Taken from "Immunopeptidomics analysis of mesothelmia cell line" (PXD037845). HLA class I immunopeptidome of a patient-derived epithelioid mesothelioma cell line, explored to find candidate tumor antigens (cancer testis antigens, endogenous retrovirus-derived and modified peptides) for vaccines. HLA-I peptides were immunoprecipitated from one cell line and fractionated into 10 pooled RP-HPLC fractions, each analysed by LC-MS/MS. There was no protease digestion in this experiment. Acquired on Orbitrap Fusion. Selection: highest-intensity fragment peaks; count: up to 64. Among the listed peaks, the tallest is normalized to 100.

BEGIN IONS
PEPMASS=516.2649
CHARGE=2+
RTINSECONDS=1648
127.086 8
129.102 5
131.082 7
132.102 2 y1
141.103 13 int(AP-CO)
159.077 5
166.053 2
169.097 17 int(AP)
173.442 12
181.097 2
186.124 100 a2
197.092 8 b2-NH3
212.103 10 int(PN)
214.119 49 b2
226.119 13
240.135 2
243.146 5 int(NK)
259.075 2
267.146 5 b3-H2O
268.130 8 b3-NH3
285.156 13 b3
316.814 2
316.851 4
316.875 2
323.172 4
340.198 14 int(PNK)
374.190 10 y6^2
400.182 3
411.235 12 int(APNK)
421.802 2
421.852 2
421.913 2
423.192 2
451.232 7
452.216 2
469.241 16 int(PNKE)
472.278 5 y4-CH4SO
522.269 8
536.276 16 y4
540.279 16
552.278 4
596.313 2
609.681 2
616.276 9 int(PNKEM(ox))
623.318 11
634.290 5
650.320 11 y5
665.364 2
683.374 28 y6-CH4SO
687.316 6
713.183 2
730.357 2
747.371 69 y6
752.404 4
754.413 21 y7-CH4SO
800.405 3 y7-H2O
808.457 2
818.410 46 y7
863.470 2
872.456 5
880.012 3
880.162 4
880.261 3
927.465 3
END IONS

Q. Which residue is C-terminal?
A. Leucine or isoleucine, i.e. L/I.

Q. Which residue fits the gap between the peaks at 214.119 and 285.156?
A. The gap is 71.037, which matches alanine (A), residue mass 71.037.

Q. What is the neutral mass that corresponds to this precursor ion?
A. 1030.515 Da, obtained as 2 × (m/z − 1.00728).

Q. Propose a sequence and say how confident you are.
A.
- NVAPNKEM(ox)L, 0.99

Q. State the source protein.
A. tRNA (guanine(37)-N(1))-methyltransferase (TRMT5, Q32P41), residues 454 to 462.

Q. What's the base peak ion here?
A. m/z 186.124 is labelled a2, which refers to the first 2 residues (NV), charge 1+, minus CO.